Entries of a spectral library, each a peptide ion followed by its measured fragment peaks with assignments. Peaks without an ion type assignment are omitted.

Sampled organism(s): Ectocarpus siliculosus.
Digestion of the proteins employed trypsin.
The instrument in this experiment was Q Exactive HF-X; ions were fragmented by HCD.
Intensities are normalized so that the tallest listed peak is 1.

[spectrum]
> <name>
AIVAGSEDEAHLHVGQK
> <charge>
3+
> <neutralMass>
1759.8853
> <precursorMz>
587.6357
Mass | rel_int | assignment
----- | ----- | -----
129.103 | 0.571 | y1-H2O
130.087 | 0.239 | y1-NH3
147.113 | 0.404 | y1
157.134 | 1.000 | a2
185.129 | 0.592 | b2
216.098 | 0.309 | internal AGS
228.135 | 0.161 | internal VAG
257.161 | 0.179 | y2-H2O
258.145 | 0.279 | y2-NH3
275.171 | 0.224 | y2
284.197 | 0.202 | b3
332.192 | 0.260 | y3
401.225 | 0.175 | y7-NH3^2+
431.263 | 0.137 | y4
568.324 | 0.222 | y5
703.835 | 0.529 | y13^2+
739.357 | 0.561 | y14^2+
788.890 | 0.389 | y15^2+
801.445 | 0.506 | y7-NH3
818.462 | 0.209 | y7
How sure: 99%